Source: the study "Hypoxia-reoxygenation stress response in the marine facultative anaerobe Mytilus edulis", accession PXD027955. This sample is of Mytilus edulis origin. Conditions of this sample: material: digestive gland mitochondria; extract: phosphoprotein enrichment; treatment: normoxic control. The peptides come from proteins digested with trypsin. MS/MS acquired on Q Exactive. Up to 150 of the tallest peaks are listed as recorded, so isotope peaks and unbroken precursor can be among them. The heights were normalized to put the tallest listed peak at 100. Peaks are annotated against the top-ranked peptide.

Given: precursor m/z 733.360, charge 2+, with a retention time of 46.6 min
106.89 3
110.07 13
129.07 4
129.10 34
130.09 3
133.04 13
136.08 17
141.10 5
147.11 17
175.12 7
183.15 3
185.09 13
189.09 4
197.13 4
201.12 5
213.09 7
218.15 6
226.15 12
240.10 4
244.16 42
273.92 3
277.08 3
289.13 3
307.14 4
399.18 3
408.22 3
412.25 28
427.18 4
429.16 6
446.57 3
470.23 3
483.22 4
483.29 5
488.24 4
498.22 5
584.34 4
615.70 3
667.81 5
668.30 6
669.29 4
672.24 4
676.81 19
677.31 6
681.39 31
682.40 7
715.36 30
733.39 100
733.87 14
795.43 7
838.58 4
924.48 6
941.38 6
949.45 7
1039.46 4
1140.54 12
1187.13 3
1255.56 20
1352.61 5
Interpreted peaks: 147.11 is y1+, 244.16 is y2+, 412.25 is y4+, 483.29 is y5+, 584.34 is y6+, 681.39 is y7+, 795.43 is y8+, 924.48 is y9+, 1140.54 is y11+, 1255.56 is y12+, 1352.61 is y13+, 676.81 is y13++, 129.10 is y1-H2O+, 130.09 is y1-NH3+, 226.15 is y2-H2O+, 667.81 is y13-H2O++, 668.30 is y13-NH3++, 183.15 is a2+, 185.09 is internal PD-CO, 213.09 is internal PD, 429.16 is internal PDTD, 672.24 is internal PDTDEN, 677.31 is y13++ iso1, 682.40 is y7+ iso1
Likeliest peptide: IPDTDENPTAPAPK
Reliability: very high, 99%
Mods: none; Molecular formula: C63H100N16O24; Bonds covered: 11 of 13; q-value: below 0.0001; From protein: V-type proton ATPase subunit a (MEDL_43983, A0A8S3TBN6); Location: 80-93; Measured neutral mass: 1464.705 Da